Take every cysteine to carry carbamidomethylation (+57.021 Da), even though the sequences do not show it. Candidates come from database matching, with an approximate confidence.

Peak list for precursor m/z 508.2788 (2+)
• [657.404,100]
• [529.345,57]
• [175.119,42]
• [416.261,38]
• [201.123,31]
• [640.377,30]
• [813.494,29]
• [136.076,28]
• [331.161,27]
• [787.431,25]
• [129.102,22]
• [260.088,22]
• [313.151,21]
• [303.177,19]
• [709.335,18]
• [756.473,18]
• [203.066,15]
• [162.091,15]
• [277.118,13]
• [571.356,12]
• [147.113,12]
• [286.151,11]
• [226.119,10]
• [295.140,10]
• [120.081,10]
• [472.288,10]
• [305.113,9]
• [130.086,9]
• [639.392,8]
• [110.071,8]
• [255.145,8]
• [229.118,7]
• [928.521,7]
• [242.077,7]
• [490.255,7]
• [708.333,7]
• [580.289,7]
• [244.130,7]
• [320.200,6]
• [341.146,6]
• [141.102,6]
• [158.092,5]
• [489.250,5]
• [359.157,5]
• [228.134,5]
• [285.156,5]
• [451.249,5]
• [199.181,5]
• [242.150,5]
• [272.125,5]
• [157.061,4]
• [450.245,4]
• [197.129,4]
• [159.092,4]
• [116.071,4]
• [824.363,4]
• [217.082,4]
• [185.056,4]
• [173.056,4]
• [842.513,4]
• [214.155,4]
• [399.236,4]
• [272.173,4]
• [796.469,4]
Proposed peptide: SN[+0.9840]GVQLLQR
Est. probability: 99%
Other possibilities: none in contention
Molecular formula: C42H74N14O15
Mass error: -2.7 ppm
Intensity explained: 56%
Measured neutral mass: 1014.543 Da
Labelled peaks:
y1+	175.119
y2+	303.177
y3+	416.261
y4+	529.345
y5+	657.404
y6+	756.473
y7+	813.494
y8+	928.521
b2+	203.066
b3+	260.088
b4+	359.157
y1-NH3+	158.092
y2-NH3+	286.151
y3-NH3+	399.236
y5-NH3+	640.377
y7-NH3+	796.469
b2-H2O+	185.056
b3-H2O+	242.077
b4-H2O+	341.146
a4+	331.161
N[+0.9840]G internal	173.056
QL-CO internal	214.155
VQ internal	228.134
QL internal	242.150
N[+0.9840]GV internal	272.125
GVQ internal	285.156

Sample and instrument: The sample under study is from Homo sapiens. The sample: clinical group: histologically normal; time: adult; material: ovary; extract: SDS-PAGE gel protein fractionation; method: gel fractionation, LTQ Orbitrap Elite; fraction: 09. The protease here was trypsin. The method of fragmentation was HCD.